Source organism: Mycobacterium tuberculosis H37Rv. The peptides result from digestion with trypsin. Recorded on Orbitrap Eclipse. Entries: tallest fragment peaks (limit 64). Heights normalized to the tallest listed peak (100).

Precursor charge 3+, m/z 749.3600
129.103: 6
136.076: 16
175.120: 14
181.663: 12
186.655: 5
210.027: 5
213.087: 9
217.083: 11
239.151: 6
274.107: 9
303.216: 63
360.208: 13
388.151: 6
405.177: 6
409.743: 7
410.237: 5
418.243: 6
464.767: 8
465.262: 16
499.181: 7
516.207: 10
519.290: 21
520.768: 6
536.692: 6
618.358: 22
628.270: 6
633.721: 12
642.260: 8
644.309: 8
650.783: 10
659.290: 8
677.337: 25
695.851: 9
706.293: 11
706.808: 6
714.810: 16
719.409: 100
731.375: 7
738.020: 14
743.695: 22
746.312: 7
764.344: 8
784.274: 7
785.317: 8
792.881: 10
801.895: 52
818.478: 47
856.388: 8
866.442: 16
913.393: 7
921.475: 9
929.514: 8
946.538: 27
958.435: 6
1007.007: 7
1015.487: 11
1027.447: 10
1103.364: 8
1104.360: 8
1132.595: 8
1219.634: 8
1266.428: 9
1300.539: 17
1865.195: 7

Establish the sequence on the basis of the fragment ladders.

The uncharged mass of the precursor at m/z 749.3600 (3+) is 2245.058 Da.

y-ion ladder, read starting at the C-terminus, from H2O plus a proton (19.018):
y1 175.120: +156.102 = R
y2 303.216: +128.096 = K
y3 418.243: +115.027 = D
y4 519.290: +101.047 = T
y5 618.358: +99.068 = V
y6 719.409: +101.051 = T
y7 818.478: +99.069 = V
y8 946.538: +128.060 = Q
y10 1132.595: +186.057 = a gap, perhaps A + D, or E + G
y11 1219.634: +87.039 = S
Subtract the last y ion from the whole peptide (MH+): 1026.43 = a stretch of undetermined residues

The b ions, taken from the N-terminus, build up from a proton (1.007):
b2 217.083: +216.076 = a gap, perhaps D + T, or E + S
b3 274.107: +57.024 = G
b4 388.151: +114.044 = N
b5 516.207: +128.056 = Q
b6 644.309: +128.102 = K
b8 856.388: +212.079 = a gap, perhaps D + P
b9 913.393: +57.005 = G
b10 1027.447: +114.054 = N
b(n) 1300.539: +273.092 = a gap, perhaps S + W

These steps get as far as <gap 216.076>GNQK<gap 212.079>GNS<gap 186.057>QVTVTDKR, leaving the gaps open.

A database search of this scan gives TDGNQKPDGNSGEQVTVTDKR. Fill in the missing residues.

216.076: TD, 216.075 by calculation
212.079: PD, 212.080 by calculation
186.057: GE, 186.064 by calculation
Whole peptide: calculated 2245.057 Da, measured 2245.058.

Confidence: confident
Ion assignments:
- y1+, 175.120
- y2+, 303.216
- y3+, 418.243
- y4+, 519.290
- y5+, 618.358
- y6+, 719.409
- y6++, 360.208
- y7+, 818.478
- y7++, 409.743
- y8+, 946.538
- y10+, 1132.595
- y11+, 1219.634
- y13++, 695.851
- y15++, 801.895
- y19++, 1015.487
- y19+++, 677.337
- b2+, 217.083
- b3+, 274.107
- b4+, 388.151
- b5+, 516.207
- b6+, 644.309
- b8+, 856.388
- b9+, 913.393
- b10+, 1027.447
- b13+, 1300.539
- b13++, 650.783
- b14++, 714.810
- b15++, 764.344
- y8-NH3+, 929.514
- y8-H2O++, 464.767
- y8-NH3++, 465.262
- y15-H2O++, 792.881
- y17-NH3++, 921.475
- y19-NH3++, 1007.007
- b5-NH3+, 499.181
- b13-NH3++, 642.260
- b14-NH3++, 706.293
- p-NH3+++, 743.695
- internal PD, 213.087